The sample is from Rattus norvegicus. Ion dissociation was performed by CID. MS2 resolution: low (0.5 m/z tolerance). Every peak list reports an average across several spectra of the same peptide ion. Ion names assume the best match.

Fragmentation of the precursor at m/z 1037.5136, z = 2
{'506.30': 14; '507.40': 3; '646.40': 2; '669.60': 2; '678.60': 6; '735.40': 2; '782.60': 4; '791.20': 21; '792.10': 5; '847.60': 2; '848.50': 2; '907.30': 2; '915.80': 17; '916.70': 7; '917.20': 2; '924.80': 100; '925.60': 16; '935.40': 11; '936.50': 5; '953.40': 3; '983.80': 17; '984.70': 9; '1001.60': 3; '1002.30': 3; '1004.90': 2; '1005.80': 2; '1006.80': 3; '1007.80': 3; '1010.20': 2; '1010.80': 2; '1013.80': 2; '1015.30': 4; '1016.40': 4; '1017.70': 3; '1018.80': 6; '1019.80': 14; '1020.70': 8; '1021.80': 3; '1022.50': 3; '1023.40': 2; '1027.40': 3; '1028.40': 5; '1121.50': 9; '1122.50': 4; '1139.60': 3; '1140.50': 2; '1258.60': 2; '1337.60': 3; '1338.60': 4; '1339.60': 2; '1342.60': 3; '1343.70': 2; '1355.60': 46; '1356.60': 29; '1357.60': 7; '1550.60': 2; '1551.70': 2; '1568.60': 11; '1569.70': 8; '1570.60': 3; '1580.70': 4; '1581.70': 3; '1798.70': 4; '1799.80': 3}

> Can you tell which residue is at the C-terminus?
R, that is, arginine.

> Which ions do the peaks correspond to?
506.30 is y4; 735.40 is y6; 848.50 is y7; 935.40 is y8; 1121.50 is y10; 1258.60 is y11; 1355.60 is y12; 1580.70 is y14; 791.20 is y14^2; 924.80 is y17^2; 953.40 is b9; 1139.60 is b11; 1568.60 is b15; 1798.70 is b17; 1016.40 is y9-H2O; 1337.60 is y12-H2O; 1338.60 is y12-NH3; 1022.50 is b10-H2O; 1551.70 is b15-NH3; 507.40 is y4+i; 1140.50 is b11+i; 1356.60 is y12+i; 1569.70 is b15+i; 1581.70 is y14+i; 1799.80 is b17+i

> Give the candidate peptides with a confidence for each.
1. Q(pyro)DGPLPKPHSVSLNDTETR | 0.99

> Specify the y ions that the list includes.
y4, y6, y7, y8, y10, y11, y12, y14 and y17.